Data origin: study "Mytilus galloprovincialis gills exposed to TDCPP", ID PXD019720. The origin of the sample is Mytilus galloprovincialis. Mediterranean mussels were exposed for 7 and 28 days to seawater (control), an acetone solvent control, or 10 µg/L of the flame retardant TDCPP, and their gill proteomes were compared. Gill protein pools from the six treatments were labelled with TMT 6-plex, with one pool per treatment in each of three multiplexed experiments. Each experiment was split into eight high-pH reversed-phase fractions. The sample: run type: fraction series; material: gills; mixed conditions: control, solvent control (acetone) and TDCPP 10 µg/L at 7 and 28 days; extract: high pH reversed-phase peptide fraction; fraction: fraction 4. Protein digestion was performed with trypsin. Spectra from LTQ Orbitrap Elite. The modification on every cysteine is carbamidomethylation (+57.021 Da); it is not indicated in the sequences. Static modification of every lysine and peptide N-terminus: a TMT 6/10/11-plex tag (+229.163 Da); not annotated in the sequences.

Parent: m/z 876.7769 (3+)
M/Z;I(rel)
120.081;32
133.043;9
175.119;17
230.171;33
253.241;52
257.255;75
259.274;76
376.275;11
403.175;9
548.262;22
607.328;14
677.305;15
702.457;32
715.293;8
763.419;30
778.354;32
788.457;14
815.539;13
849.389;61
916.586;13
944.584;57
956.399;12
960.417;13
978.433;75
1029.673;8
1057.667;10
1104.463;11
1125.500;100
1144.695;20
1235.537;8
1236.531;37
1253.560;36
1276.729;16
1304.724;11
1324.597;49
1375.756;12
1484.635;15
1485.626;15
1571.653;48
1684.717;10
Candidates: {"KDLELSCAQFEATEQNMR": "very high, 99%"}
Mods: only the fixed ones
Molecular formula: C105[13C]8H184N28[15N]2O37S2
Theoretical neutral mass: 2627.3089 Da
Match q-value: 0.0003
Measured neutral mass: 2627.309 Da
Stretches of unproven order: K1-D2, Q15-M17
Ion assignments:
175.12	y1
548.26	y4
677.31	y5
778.35	y6
849.39	y7
978.43	y8
1125.50	y9
1253.56	y10
1324.60	y11
1484.64	y12
1571.65	y13
702.46	b2
815.54	b3
944.58	b4
1057.67	b5
1144.70	b6
1304.72	b7
1375.76	b8
403.18	y3-17
960.42	y8-18
1235.54	y10-18
1236.53	y10-17
916.59	a4
1029.67	a5
1276.73	a7
120.08	immonium F
133.04	immonium C(cam)
230.17	cleaved tag
1485.63	y12 iso1